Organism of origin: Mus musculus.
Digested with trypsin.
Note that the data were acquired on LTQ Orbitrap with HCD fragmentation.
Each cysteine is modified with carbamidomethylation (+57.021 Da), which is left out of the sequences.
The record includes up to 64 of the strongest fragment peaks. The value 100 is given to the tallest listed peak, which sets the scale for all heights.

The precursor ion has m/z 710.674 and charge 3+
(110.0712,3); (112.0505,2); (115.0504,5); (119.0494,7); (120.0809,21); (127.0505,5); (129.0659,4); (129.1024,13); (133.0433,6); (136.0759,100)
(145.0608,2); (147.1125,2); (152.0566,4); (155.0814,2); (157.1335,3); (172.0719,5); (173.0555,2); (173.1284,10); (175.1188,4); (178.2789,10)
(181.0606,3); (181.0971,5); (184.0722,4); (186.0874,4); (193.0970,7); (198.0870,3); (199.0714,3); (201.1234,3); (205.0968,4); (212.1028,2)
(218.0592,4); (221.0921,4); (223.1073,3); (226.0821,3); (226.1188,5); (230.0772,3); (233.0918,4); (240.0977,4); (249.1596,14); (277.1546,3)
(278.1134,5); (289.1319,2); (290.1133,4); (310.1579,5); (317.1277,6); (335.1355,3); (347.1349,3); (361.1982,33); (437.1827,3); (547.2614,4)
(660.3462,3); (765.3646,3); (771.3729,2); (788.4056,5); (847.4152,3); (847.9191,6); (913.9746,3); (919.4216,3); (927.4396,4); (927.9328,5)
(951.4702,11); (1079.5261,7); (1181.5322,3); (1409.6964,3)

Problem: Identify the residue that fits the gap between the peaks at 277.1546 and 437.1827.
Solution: The gap comes to 160.0281. The residue that fits is cysteine (C) with carbamidomethylation, residue mass 160.0306.

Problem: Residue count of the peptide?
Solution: Residue count: 17.

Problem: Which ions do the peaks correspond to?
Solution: {"y1": 175.1188, "y2": 361.1982, "y4": 547.2614, "y5": 660.3462, "y6": 788.4056, "y7": 951.4702, "y8": 1079.5261, "y14(2+)": 847.4152, "y15(2+)": 927.4396, "b2": 277.1546, "b3": 437.1827, "y6-NH3": 771.3729, "a2": 249.1596, "int. CG": 218.0592, "int. CGV": 317.1277, "imm. C(cam)": 133.0433, "imm. Y": 136.0759, "y14(2+) M+1": 847.9191}

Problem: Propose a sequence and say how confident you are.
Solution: LYCGVESNKQYQLADWR (near certain)

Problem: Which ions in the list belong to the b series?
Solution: b2 and b3.

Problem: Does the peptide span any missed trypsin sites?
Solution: 1 missed: after K9.

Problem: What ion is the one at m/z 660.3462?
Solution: m/z 660.3462: y5, the last 5 residues (LADWR), charge 1+.

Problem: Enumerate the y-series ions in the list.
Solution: y1, y2, y4, y5, y6, y7, y8, y14 and y15.